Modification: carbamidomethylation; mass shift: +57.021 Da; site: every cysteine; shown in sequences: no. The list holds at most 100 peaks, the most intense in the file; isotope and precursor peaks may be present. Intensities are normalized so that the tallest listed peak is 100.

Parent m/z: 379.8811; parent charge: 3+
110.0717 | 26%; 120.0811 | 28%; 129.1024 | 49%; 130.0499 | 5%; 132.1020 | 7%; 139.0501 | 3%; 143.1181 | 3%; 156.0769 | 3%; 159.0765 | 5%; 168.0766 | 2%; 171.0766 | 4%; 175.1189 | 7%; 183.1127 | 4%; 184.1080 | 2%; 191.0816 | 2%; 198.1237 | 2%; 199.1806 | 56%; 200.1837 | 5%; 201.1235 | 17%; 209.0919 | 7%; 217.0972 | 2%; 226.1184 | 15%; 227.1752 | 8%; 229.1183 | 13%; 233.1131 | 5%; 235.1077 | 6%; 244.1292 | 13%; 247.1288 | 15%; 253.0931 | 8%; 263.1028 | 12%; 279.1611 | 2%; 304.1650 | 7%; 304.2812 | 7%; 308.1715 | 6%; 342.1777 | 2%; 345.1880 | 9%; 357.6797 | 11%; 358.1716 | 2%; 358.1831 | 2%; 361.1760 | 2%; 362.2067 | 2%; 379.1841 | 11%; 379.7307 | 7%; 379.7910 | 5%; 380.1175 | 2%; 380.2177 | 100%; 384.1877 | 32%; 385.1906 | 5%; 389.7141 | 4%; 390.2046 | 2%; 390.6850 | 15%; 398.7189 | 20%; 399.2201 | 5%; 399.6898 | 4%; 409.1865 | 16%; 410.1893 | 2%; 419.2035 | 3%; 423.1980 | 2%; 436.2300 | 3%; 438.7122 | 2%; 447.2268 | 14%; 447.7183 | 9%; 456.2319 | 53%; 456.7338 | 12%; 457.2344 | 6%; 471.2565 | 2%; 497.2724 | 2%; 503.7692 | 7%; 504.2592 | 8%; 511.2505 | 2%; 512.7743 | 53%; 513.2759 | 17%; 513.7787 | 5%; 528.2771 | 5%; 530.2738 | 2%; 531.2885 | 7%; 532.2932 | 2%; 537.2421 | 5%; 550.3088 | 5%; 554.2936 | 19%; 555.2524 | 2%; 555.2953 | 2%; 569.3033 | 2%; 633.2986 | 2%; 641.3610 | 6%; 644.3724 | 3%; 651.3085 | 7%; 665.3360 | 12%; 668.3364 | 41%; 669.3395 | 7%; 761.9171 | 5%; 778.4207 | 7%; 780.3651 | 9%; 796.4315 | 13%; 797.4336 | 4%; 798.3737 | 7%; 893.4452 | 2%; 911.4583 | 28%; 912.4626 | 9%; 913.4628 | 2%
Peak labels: Imm-H at 110.0717; y1 at 132.1020; a2 at 199.1806; a2 13C at 200.1837; b2 at 227.1752; y2-H2O at 229.1183; internal DK at 244.1292; y2 at 247.1288; internal HD at 253.0931; internal GIH at 308.1715; internal DKN at 358.1716; y3 at 384.1877; y3 13C at 385.1906; y7-H2O^2+ at 389.7141; y7-NH3^2+ at 390.2046; y7^2+ at 398.7189; y7^2+ 13C at 399.2201; internal GIHD at 423.1980; y8-H2O^2+ at 447.2268; y8-NH3^2+ at 447.7183; y8^2+ at 456.2319; y8^2+ 13C at 456.7338; y8^2+ 13C2 at 457.2344; internal IDKN at 471.2565; y4 at 497.2724; b9^2+ at 503.7692; y9-NH3^2+ at 504.2592; y9^2+ at 512.7743; y9^2+ 13C at 513.2759; y9^2+ 13C2 at 513.7787; y5 at 554.2936; y5 13C at 555.2953; b6 at 641.3610; y6-NH3 at 651.3085; y6 at 668.3364; y6 13C at 669.3395; y7-H2O at 778.4207; y7 at 796.4315; y7 13C at 797.4336; y8-H2O at 893.4452; y8 at 911.4583; y8 13C at 912.4626; y8 13C2 at 913.4628
Hits:
1. IIDKNGIHDL 0.99
Modifications: none | Elemental formula: C50H84N14O16 | Precursor error: +2.2 ppm | Intensity explained: 55% | Protein match: Proteasome subunit beta type-2 (PSMB2, P49721) | Taxon: Homo sapiens | Precursor neutral mass: 1136.621 Da | Stretches of unproven order: none

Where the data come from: Organism(s): Homo sapiens. Conditions of this sample: strain: U2OS; material: cells; extract: SUMO-modified peptides enriched; method: Q Exactive HF, fractionated; fraction: fraction 3. The spectra were recorded with HCD fragmentation.